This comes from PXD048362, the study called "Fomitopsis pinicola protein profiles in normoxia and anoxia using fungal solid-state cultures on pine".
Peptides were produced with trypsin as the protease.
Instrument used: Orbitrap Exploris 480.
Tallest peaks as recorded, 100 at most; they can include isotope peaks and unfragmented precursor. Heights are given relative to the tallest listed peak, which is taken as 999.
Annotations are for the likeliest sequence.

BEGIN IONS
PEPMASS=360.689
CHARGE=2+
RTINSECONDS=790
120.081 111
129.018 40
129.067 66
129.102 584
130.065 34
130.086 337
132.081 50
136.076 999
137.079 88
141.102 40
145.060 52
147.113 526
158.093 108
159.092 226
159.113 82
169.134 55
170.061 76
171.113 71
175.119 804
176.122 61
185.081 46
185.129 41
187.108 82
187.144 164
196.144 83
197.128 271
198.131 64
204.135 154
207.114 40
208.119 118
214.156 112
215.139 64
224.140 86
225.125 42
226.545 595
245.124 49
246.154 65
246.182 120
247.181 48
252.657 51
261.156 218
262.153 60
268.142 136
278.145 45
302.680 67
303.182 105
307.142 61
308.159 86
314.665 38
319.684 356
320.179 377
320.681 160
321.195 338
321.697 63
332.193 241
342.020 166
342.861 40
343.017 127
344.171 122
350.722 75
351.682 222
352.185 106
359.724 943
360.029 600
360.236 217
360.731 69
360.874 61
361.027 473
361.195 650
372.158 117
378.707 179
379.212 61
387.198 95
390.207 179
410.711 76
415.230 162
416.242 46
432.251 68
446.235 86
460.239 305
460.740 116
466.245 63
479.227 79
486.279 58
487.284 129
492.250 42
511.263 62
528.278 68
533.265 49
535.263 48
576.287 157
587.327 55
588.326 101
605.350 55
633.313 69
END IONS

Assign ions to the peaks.
147.113 [y1 +K], 204.135 [y2 +G], 261.156 [y3 +G], 332.193 [y4 +A], 479.227 [y5 +M[Oxidation]], 129.102 [y1-H2O], 130.086 [y1-NH3], 187.108 [y2-NH3], 415.230 [y5-CH4SO], 224.140 [b2-H2O], 225.125 [b2-NH3], 372.158 [b3-NH3], 214.156 [a2], 351.682 [p-H2O++], 352.185 [p-H2O++ isotope]

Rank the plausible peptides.
  QLM[Oxidation]AGGK: 99%

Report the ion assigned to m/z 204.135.
The peak at m/z 204.135 is assigned to y2, which represents the last 2 residues (GK), charge 1+.

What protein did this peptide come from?
Peroxisomal dehydratase (DAEQUDRAFT_733952, A0A165KMG6, Daedalea quercina), residues 74 to 80; the same sequence is also encoded elsewhere (other genes: 2).

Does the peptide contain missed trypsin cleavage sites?
Missed cleavages: none.